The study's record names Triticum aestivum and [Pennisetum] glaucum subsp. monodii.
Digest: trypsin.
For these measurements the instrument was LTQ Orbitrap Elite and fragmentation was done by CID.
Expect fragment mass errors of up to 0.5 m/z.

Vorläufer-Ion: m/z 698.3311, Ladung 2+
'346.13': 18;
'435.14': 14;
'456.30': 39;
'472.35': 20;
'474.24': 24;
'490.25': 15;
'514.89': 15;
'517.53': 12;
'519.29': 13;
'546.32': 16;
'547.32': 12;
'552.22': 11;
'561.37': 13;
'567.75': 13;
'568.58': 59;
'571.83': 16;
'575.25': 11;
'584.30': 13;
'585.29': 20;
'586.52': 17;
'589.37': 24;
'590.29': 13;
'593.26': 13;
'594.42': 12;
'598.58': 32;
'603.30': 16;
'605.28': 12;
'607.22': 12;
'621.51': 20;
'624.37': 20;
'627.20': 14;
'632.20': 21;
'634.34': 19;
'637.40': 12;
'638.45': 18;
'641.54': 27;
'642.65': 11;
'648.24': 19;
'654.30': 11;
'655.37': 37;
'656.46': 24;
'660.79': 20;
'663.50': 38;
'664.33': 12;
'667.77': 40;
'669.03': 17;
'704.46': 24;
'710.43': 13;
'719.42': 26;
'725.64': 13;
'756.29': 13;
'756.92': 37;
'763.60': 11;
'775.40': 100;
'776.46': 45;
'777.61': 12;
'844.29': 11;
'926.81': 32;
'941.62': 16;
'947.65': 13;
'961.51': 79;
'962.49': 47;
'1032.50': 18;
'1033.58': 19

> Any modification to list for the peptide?
No reportable modification.

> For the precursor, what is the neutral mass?
Take the m/z, subtract 1.00728, multiply what remains by 2, and you get 1394.648 Da.

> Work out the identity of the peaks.
y4 (474.24) | y5 (589.37) | y6 (704.46) | y7 (775.40) | y8 (961.51) | y9 (1032.50) | y10^2 (598.58) | b4 (435.14) | b5 (621.51) | y4-18 (456.30) | b5-18 (603.30) | y7 iso1 (776.46) | y8 iso1 (962.49)

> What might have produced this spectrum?
LSYAWADDAEVR (0.99)

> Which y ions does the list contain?
y4, y5, y6, y7, y8, y9 and y10.